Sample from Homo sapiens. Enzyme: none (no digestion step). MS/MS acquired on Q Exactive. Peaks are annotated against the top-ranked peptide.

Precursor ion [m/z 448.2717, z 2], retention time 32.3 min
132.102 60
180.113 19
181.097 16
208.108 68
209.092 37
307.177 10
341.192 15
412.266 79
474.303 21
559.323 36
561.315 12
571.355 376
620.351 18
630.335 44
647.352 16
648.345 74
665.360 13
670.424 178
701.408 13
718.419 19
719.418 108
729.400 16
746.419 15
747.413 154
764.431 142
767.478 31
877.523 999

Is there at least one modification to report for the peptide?
Nope.

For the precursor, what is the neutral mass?
From (m/z − 1.00728) × 2 we get 894.529 Da.

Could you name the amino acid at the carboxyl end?
L/I, leucine or isoleucine.

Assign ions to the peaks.
132.10 → y1
208.11 → b2-H2O
209.09 → b2-NH3
307.18 → b3-H2O
341.19 → int(PRS)
474.30 → y4
561.32 → b5-NH3
571.36 → y5
648.35 → b6-NH3
670.42 → y6
747.41 → b7-NH3
767.48 → y7

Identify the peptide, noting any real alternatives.
QPVPRSVL (0.99)

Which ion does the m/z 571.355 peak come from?
Assignment for m/z 571.355: y5, i.e. the last 5 residues (PRSVL), charge 1+.

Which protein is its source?
Interferon-induced 35 kDa protein (IFI35, P80217), residues 227 to 234.

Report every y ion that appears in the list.
y1, y4, y5, y6 and y7.

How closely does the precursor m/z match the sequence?
Error in ppm: +0.2 (calculated m/z 448.2716).